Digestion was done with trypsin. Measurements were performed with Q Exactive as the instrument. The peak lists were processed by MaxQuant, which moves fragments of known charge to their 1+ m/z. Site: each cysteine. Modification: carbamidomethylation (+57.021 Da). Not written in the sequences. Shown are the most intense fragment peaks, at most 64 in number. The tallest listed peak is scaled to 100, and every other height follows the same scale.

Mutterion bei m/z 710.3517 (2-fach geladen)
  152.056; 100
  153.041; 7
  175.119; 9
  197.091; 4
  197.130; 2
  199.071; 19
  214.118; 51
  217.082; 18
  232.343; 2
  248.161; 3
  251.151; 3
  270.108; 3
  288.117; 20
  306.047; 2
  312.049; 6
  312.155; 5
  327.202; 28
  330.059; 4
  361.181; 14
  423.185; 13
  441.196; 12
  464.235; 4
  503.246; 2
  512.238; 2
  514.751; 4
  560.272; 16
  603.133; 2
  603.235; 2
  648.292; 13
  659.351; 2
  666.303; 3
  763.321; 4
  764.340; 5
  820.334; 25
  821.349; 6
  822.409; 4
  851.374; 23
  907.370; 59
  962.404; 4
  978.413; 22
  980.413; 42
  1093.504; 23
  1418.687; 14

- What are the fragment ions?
  197.091 b2-17 | 214.118 b2 | 248.161 y2 | 327.202 b3 | 464.235 y4 | 764.340 y7 | 851.374 y8 | 962.404 y9-18 | 980.413 y9 | 1093.504 y10

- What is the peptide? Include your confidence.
  - VNLLESGNESETK (confidence 99%)